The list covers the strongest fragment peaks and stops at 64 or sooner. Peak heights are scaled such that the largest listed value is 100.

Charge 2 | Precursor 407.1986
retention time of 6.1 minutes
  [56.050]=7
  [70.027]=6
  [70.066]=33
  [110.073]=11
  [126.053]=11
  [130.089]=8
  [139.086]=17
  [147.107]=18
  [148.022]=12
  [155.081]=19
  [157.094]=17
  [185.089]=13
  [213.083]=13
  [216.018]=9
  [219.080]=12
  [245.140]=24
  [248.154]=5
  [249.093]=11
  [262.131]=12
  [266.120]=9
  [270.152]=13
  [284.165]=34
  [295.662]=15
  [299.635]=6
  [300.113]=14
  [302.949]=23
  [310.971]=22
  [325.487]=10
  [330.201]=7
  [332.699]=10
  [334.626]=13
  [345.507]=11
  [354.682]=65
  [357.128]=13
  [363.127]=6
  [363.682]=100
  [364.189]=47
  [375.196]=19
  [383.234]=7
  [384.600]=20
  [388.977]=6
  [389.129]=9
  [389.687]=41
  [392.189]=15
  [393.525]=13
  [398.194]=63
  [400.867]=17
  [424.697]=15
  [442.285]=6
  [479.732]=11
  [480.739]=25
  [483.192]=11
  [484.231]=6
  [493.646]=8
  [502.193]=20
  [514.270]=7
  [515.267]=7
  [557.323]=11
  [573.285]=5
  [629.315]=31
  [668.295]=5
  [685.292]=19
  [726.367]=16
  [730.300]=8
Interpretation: SPDMVHK
Probability correct: 0.80
Lower-ranked matches: none of these, 0.20
Measured neutral mass: 812.383 Da
Marked peaks:
  [56.050]=7 "unassigned"
  [70.027]=6 "unassigned"
  [70.066]=33 "imm P"
  [110.073]=11 "imm H"
  [126.053]=11 "unassigned"
  [130.089]=8 "unassigned"
  [139.086]=17 "unassigned"
  [147.107]=18 "unassigned"
  [148.022]=12 "unassigned"
  [155.081]=19 "unassigned"
  [157.094]=17 "a2"
  [185.089]=13 "b2"
  [213.083]=13 "unassigned"
  [216.018]=9 "unassigned"
  [219.080]=12 "unassigned"
  [245.140]=24 "unassigned"
  [248.154]=5 "unassigned"
  [249.093]=11 "unassigned"
  [262.131]=12 "unassigned"
  [266.120]=9 "unassigned"
  [270.152]=13 "unassigned"
  [284.165]=34 "y2"
  [295.662]=15 "unassigned"
  [299.635]=6 "unassigned"
  [300.113]=14 "b3"
  [302.949]=23 "unassigned"
  [310.971]=22 "unassigned"
  [325.487]=10 "unassigned"
  [330.201]=7 "unassigned"
  [332.699]=10 "unassigned"
  [334.626]=13 "unassigned"
  [345.507]=11 "unassigned"
  [354.682]=65 "y6-18^2+"
  [357.128]=13 "unassigned"
  [363.127]=6 "unassigned"
  [363.682]=100 "y6^2+"
  [364.189]=47 "unassigned"
  [375.196]=19 "unassigned"
  [383.234]=7 "y3"
  [384.600]=20 "unassigned"
  [388.977]=6 "unassigned"
  [389.129]=9 "unassigned"
  [389.687]=41 "unassigned"
  [392.189]=15 "unassigned"
  [393.525]=13 "unassigned"
  [398.194]=63 "precursor-18^2+"
  [400.867]=17 "unassigned"
  [424.697]=15 "unassigned"
  [442.285]=6 "unassigned"
  [479.732]=11 "unassigned"
  [480.739]=25 "unassigned"
  [483.192]=11 "unassigned"
  [484.231]=6 "unassigned"
  [493.646]=8 "unassigned"
  [502.193]=20 "unassigned"
  [514.270]=7 "y4"
  [515.267]=7 "unassigned"
  [557.323]=11 "unassigned"
  [573.285]=5 "unassigned"
  [629.315]=31 "y5"
  [668.295]=5 "unassigned"
  [685.292]=19 "unassigned"
  [726.367]=16 "y6"
  [730.300]=8 "unassigned"

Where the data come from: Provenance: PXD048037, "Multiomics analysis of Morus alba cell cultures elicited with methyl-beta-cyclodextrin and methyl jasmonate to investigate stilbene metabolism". Sample species: Morus alba. The sample: material: suspension culture cells; extract: total protein, phenol extraction, tryptic digest. Peptides were generated by digestion with trypsin. Spectra were recorded on 6550 iFunnel Q-TOF LC/MS using CID fragmentation.